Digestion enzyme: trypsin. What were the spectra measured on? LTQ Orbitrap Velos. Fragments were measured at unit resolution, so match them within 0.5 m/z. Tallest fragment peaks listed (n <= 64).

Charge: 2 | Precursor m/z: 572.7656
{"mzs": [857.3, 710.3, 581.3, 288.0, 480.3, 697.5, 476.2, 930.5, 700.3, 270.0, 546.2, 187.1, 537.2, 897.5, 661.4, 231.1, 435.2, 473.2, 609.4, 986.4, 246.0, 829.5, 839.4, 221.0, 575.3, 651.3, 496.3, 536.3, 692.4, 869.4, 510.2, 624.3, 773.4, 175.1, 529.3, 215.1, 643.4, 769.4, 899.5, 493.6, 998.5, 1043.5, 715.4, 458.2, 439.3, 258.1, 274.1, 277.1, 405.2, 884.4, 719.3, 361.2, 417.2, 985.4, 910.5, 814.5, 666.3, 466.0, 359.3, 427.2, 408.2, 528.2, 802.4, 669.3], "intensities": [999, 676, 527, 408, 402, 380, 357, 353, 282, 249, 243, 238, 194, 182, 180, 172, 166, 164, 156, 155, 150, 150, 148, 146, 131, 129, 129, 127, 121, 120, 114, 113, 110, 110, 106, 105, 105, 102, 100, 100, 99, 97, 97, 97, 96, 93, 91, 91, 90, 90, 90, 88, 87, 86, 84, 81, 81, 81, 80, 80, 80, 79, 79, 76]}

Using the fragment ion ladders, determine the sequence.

The precursor ion at m/z 572.7656 carries charge 2+, so its neutral mass is 1143.517 Da.

The y series is read from the C-terminus and starts from water plus a proton (19.018):
y(n) 480.3: +461.3 = residues not identified by this step
y(n) 581.3: +101.0 = T
y(n) 710.3: +129.0 = E
y(n) 857.3: +147.0 = F
y(n) 986.4: +129.1 = E
y(n) 1043.5: +57.1 = G
Between the last y ion and the whole peptide (MH+): 101.0 = T

b fragments, read from the N-terminus, starting with one proton (1.007):
b(n) 288.0: +287.0 = a gap that fits M + R, or T + W (order open)
b(n) 435.2: +147.2 = F
b(n) 869.4: +434.2 = residues not identified by this step
b(n) 998.5: +129.1 = E
Delta (MH+ - H2O - last b): 128.0 = K/Q

Given the precursor mass, the b ion at 869.4 and the y ion at 480.3 break bonds that are 204.2 apart: a gap that fits F + G, or G + M(+15.99) (order open)

Reading, N- to C-terminus: TGEFET<204.2>E(K/Q) (unresolved stretches are given as masses).

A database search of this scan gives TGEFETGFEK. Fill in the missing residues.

GF weighs 204.090, for the gap of 204.2.
Calculated mass 1143.508 Da; observed 1143.517 Da.

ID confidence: 0.99
Peak annotations:
  857.3 y(7)+
  710.3 y(6)+
  581.3 y(5)+
  288.0 b(3)+
  480.3 y(4)+
  270.0 b(3)-H2O+
  546.2 b(5)-H2O+
  435.2 b(4)+
  986.4 y(8)+
  869.4 b(8)+
  998.5 b(9)+
  1043.5 y(9)+
  258.1 y(2)-H2O+
  405.2 y(3)-H2O+
  417.2 b(4)-H2O+